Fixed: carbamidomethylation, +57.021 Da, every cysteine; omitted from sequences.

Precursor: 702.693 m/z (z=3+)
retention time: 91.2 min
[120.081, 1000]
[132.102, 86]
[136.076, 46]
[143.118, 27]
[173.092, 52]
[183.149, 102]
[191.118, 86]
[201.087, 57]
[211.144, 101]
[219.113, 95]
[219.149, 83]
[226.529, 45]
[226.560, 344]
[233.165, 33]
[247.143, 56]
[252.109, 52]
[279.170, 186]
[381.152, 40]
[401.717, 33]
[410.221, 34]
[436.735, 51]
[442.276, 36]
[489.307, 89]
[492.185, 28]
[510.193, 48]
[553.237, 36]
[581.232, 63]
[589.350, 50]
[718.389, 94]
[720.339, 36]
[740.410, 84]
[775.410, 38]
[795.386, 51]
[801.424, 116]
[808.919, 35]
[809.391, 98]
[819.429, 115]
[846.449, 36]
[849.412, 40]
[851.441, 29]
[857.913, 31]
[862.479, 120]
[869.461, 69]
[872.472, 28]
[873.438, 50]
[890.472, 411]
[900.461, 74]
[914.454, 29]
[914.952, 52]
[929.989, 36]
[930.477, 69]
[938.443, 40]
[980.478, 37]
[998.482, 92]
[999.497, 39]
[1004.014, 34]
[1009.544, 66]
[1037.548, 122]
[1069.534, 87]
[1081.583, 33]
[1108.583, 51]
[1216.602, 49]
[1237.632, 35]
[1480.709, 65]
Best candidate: TRLAFETAFAEEGGHPIFL
Match probability: 0.99
Molecular formula: C98H144N24O28 | Monoisotopic mass: 2105.0582 Da | Explained intensity: 73% | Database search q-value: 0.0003 | Source protein: Ornithine carbamoyltransferase (argF, A0ABX5QQI8) | Protein positions: 60-78 | Stretches of unproven order: T1-A4
Ions assigned:
m/z 120.08: Imm-F
m/z 132.10: y1
m/z 173.09: internal-TA
m/z 183.15: internal-PI-CO
m/z 191.12: internal-AF-CO
m/z 201.09: internal-AE
m/z 211.14: internal-PI
m/z 219.11: internal-AF
m/z 252.11: internal-GGH
m/z 279.17: y2
m/z 381.15: internal-EGGH
m/z 410.22: b7^2
m/z 436.74: b8-H2O^2
m/z 442.28: b4
m/z 489.31: y4
m/z 589.35: b5
m/z 718.39: b6
m/z 740.41: y7
m/z 801.42: b7-H2O
m/z 809.39: b15^2
m/z 819.43: b7
m/z 849.41: b16-NH3^2
m/z 851.44: y8-H2O
m/z 857.91: b16^2
m/z 862.48: a8
m/z 869.46: y8
m/z 872.47: b8-H2O
m/z 873.44: b8-NH3
m/z 890.47: b8
m/z 914.45: b17^2
m/z 914.95: b17^2 13C
m/z 980.48: y9-H2O
m/z 1009.54: a9
m/z 1037.55: b9
m/z 1069.53: y10
m/z 1108.58: b10
m/z 1216.60: y11
m/z 1237.63: b11
m/z 1480.71: b14

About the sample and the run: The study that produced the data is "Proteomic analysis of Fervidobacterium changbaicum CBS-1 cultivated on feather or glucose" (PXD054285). The sample originates from Fervidobacterium changbaicum. Bead-beating protein extraction, short SDS-PAGE migration, single band excision, cysteine alkylation, trypsin digestion; Exploris 480 data-dependent acquisition, label-free spectral counting. The sample: strain: CBS-1; genome: CP026721. The digestion used trypsin. The data come from Orbitrap Exploris 480.